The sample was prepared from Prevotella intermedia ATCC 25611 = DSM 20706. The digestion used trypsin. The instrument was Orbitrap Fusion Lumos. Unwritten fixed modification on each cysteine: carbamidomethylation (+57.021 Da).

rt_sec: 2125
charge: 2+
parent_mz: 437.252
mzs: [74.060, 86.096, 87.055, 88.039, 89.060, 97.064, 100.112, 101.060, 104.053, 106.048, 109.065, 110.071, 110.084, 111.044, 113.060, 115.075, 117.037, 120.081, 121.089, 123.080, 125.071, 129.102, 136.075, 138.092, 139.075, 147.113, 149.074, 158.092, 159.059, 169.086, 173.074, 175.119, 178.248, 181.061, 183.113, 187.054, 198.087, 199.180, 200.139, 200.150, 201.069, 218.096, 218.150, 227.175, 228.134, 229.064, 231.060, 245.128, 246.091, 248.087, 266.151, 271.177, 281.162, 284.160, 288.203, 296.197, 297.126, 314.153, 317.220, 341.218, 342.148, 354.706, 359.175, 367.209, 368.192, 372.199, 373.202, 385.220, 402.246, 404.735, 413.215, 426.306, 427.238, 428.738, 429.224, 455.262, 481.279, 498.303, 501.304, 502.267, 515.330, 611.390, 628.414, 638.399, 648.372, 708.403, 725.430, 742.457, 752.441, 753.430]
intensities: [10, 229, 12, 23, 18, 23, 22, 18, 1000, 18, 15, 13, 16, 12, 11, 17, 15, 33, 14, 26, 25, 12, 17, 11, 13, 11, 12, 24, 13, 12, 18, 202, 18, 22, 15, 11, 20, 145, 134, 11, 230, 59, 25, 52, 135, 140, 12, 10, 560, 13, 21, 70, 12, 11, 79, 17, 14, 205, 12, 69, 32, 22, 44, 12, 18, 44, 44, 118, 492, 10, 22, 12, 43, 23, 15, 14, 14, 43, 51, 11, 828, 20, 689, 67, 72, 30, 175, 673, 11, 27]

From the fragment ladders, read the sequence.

Precursor m/z 437.252, charge 2+, neutral mass 872.489 Da.

y ladder as read from the C-terminus, with water plus a proton (19.018) as the base:
y1 175.119: +156.101 = R
y2 288.203: +113.084 = L/I
y3 402.246: +114.043 = N
y4 515.330: +113.084 = L/I
y5 628.414: +113.084 = L/I
y6 742.457: +114.043 = N
From the end of the y ladder to the whole peptide (MH+): 131.04 = M

From the N-terminus, the b series, with one proton (1.007) as its origin:
b2 246.091: +245.084 = tentatively M + N, order unknown
b3 359.175: +113.084 = L/I

The spectrum is assigned to MNILNIR, calculated mass 872.490 Da. Telling L from I takes more than these masses.

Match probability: 0.99
Peaks accounted for: L/I immonium 86.096, N immonium 87.055, M immonium 104.053, y1-NH3+ 158.092, y1+ 175.119, int IL-CO 199.180, int NI-CO 200.139, a2+ 218.096, int IL 227.175, int NI 228.134, b2-NH3+ 229.064, b2+ 246.091, y2-NH3+ 271.177, y2+ 288.203, int NIL 341.218, b3-NH3+ 342.148, b3+ 359.175, y3-NH3+ 385.220, y3+ 402.246, p-NH3++ 428.738, int NILN 455.262, y4-NH3+ 498.303, y4+ 515.330, y5-NH3+ 611.390, y5+ 628.414, y6-NH3+ 725.430, y6+ 742.457